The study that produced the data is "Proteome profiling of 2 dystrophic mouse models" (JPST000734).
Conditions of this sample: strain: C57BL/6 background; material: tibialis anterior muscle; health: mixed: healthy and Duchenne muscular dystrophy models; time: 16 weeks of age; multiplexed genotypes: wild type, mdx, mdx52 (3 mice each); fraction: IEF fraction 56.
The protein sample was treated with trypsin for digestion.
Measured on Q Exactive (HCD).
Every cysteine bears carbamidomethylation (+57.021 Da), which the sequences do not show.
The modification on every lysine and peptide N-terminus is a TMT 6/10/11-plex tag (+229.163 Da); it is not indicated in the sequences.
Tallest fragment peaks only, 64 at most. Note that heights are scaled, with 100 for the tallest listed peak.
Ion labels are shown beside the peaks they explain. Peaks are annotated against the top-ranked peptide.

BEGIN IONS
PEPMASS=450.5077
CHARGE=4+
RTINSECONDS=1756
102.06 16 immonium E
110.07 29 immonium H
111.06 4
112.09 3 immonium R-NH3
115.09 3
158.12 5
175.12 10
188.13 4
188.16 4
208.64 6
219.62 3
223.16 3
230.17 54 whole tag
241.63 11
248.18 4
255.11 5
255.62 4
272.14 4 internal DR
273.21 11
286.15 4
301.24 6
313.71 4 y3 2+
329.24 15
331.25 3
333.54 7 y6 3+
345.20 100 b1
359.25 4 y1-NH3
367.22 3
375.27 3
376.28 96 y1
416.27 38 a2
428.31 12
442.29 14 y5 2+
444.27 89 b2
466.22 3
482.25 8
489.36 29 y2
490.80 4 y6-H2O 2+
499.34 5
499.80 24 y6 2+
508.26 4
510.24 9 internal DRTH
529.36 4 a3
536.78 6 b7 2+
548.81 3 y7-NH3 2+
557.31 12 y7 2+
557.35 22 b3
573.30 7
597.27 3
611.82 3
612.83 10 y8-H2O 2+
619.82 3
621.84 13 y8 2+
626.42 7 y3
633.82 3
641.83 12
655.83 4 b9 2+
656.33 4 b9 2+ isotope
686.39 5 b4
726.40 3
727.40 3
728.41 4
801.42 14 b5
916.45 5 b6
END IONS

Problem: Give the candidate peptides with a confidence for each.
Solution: DVLEDDRTHIK
Match probability: 0.99
Competing matches: none close

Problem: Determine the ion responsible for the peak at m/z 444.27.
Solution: m/z 444.27 is due to b2, that is, the first 2 residues (DV), charge 1+.

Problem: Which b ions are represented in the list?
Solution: b1, b2, b3, b4, b5, b6, b7 and b9.